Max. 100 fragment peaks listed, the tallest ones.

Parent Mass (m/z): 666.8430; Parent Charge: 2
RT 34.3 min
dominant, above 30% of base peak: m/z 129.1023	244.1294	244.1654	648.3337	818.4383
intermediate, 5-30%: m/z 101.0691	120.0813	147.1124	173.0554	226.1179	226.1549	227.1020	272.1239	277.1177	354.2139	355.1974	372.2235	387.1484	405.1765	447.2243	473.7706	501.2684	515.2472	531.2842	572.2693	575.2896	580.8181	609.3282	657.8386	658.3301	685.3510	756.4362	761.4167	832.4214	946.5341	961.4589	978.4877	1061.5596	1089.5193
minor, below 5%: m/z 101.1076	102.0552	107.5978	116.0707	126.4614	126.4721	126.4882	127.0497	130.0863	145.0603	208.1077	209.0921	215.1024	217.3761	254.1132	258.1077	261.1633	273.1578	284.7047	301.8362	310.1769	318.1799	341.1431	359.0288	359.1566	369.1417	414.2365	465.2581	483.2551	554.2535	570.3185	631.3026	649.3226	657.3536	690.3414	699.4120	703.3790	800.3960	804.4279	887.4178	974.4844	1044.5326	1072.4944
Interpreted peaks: 147.11 (y1), 244.17 (y2), 372.22 (y3), 501.27 (y4), 648.33 (y5), 761.42 (y6), 818.44 (y7), 946.53 (y8), 473.77 (y8^2), 1061.56 (y9), 531.28 (y9^2), 580.82 (y10^2), 609.33 (y11^2), 173.06 (b2), 272.12 (b3), 387.15 (b4), 515.25 (b5), 572.27 (b6), 685.35 (b7), 832.42 (b8), 961.46 (b9), 1089.52 (b10), 129.10 (y1-H2O), 130.09 (y1-NH3), 226.15 (y2-H2O), 354.21 (y3-H2O), 355.20 (y3-NH3), 483.26 (y4-H2O), 631.30 (y5-NH3), 465.26 (y8-NH3^2), 1044.53 (y9-NH3), 254.11 (b3-H2O), 369.14 (b4-H2O), 554.25 (b6-H2O), 1072.49 (b10-NH3), 145.06 (a2), 244.13 (a3), 359.16 (a4), 657.35 (a7), 804.43 (a8), 657.84 (p-H2O^2), 658.33 (p-NH3^2), 215.10 (internal VD), 226.12 (internal QP), 258.11 (internal EQ), 277.12 (internal FE), 318.18 (internal GIF), 405.18 (internal FEQ), 414.24 (internal DKGI), 447.22 (internal GIFE), 101.11 (imm(K)), 102.06 (imm(E)), 120.08 (imm(F))
Proposed peptide: N(+0.98)GVDKGIFEQPK - very high
PTMs: deamidation on N1 | Formula: C59H93N15O20 | Precursor mass error: -0.5 ppm | Matched intensity: 90% | Bond coverage: 11 of 11 | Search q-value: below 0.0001 | Protein: Histone H1 (SMACR_05926, A0A8S8ZTV5) | Organism: Sordaria macrospora | Measured neutral mass: 1331.671 Da | Residues whose order the peaks leave open: none

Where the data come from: Species of origin: Sordaria macrospora. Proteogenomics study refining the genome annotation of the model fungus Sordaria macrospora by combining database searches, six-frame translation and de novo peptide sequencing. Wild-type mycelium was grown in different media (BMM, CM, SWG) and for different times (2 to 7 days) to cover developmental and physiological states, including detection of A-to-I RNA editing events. The sample: strain: R19027 (wild type); genotype: wild type; genome: PRJNA391581; material: mycelium; time: 7 days; medium: BMM liquid medium; method: trypsin digestion, pH 8. Protease for the digest: trypsin.